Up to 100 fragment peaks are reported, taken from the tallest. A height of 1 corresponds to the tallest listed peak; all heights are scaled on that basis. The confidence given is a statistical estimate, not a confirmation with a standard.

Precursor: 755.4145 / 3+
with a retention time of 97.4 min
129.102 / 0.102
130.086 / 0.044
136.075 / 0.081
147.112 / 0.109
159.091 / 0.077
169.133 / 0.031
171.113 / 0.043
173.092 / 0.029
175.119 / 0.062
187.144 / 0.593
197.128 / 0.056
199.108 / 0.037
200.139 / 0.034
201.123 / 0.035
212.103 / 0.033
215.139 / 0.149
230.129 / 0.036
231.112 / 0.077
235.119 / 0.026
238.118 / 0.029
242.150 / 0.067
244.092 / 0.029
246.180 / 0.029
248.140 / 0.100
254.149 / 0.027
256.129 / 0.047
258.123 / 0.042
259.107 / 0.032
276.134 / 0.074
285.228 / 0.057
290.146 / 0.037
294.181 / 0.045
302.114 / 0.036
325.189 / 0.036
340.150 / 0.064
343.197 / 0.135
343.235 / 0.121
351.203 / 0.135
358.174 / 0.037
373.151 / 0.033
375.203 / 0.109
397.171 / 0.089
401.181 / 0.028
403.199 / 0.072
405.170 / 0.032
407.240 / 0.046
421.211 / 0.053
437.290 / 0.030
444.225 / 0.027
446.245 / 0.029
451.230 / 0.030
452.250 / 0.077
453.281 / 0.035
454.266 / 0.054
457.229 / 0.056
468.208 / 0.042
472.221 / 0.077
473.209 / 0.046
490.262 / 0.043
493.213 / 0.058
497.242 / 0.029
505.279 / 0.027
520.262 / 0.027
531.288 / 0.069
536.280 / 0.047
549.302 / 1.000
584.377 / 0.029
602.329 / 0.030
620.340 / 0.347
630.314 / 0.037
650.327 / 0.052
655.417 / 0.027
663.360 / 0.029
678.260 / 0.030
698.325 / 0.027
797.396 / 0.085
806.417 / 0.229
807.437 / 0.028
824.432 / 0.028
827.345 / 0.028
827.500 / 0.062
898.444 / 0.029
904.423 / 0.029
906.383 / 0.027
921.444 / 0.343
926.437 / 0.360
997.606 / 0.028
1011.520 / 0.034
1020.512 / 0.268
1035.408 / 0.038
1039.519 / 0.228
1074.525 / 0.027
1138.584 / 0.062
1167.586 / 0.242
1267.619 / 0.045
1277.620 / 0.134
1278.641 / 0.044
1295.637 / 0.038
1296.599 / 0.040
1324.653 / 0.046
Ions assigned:
926.437 → b7
1039.519 → b8
343.235 → y3
147.112 → y1
129.102 → y1-H2O
797.396 → b6
827.500 → y8
1138.584 → b9
454.266 → y4-NH3
650.327 → b5
536.280 → b4
1324.653 → b11
407.240 → b3
1267.619 → b10
130.086 → y1-NH3
453.281 → y4-H2O
1011.520 → a8
584.377 → y5
898.444 → a7
246.180 → y2
997.606 → y10
520.262 → b8^2+
655.417 → y6
Ranked matches:
- VLH[Carbamidomethyl]ENFEIVEGIATAIQPVK | 50%
- [Carbamidomethyl]-VLHENFEIVEGIATAIQPVK | 25%
- something else | 25%

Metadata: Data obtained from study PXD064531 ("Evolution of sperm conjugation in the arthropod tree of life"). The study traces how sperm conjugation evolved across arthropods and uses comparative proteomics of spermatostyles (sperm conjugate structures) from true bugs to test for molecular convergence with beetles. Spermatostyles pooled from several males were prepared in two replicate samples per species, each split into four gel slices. Sample details: organism: Cuerna striata; material: spermatostyles (pooled from several males); extract: SDS-PAGE gel slice, in-gel tryptic digest; fraction: gel slice 3. Digested with trypsin. MS/MS acquired on Orbitrap Fusion Lumos.